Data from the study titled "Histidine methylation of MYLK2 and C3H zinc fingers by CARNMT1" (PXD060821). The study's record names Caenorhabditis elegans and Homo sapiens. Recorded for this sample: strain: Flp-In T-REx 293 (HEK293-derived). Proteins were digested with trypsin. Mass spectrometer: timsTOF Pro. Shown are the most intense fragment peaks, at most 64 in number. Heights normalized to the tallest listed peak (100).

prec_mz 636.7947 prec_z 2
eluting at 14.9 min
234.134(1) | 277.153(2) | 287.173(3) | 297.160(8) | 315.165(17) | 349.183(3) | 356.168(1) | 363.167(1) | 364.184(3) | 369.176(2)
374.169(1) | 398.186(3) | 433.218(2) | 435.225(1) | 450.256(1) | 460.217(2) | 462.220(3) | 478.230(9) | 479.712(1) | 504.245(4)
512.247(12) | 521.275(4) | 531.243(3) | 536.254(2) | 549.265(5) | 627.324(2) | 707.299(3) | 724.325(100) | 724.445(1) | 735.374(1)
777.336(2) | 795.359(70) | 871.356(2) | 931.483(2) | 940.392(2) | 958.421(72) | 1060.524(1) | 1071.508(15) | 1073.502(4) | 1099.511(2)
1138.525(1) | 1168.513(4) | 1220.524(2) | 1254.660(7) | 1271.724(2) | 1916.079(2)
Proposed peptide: NSLYAPDYSSR
ID confidence: firm
Modifications: none
Formula: C55H81N15O20
Calculated mass: 1271.5782 Da
Precursor mass error: -2.7 ppm
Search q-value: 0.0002
Protein's organism: Homo sapiens
Order not shown by the fragments: N1-S2, P6-D7, S9-R11
Fragment matches: int. LY (277.153), a3 (287.173), b3-H2O (297.160), b3 (315.165), y3 (349.183), int. SLY (364.184), y7++ (398.186), int. SLYA (435.225), b4-H2O (460.217), b4 (478.230), y8++ (479.712), y4 (512.247), y9++ (536.254), b5 (549.265), y6-NH3 (707.299), y6 (724.325), y7 (795.359), y8 (958.421), y9 (1071.508)